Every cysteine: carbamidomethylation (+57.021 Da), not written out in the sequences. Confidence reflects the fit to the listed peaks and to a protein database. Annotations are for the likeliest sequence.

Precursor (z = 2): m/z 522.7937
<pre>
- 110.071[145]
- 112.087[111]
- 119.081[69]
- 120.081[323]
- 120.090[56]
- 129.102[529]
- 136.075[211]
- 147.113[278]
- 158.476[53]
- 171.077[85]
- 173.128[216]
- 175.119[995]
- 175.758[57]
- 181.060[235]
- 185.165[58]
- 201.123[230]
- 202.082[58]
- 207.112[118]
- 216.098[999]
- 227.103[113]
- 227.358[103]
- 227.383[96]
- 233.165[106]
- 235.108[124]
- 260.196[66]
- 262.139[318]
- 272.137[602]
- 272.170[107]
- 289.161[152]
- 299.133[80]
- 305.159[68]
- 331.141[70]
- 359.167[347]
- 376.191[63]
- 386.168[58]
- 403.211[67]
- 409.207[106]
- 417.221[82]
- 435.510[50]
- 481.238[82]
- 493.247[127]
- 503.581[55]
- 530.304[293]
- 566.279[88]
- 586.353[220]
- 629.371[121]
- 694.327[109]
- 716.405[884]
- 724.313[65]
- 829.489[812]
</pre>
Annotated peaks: y1 +R at 175.119, y2 +N at 289.161, y3 +Q at 417.221, y4 +L at 530.304, y5 +V at 629.371, y6 +S at 716.405, y7 +I at 829.489, b2 +SQ at 216.098, y2-NH3 at 272.137, internal IS-CO at 173.128, internal IS at 201.123, Imm-R-NH3 at 112.087
Peptide matches:
- SQISVLQNR (very strong)
Modified residues: none; Formula: C43H77N15O15; Precursor mass error: +0.5 ppm; Cleavages seen: 7 of 8; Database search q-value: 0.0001; From protein: Alpha-mannosidase 2x (MAN2A2, P49641); Taxon: Homo sapiens; Observed mass: 1043.573 Da

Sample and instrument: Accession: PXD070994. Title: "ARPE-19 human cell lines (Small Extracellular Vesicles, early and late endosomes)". The biological source of the sample is Homo sapiens. Conditions of this sample: strain: ARPE-19; material: late endosomes; genotype: wild type. Proteins were subjected to digestion with trypsin. Mass spectrometer: Q Exactive HF.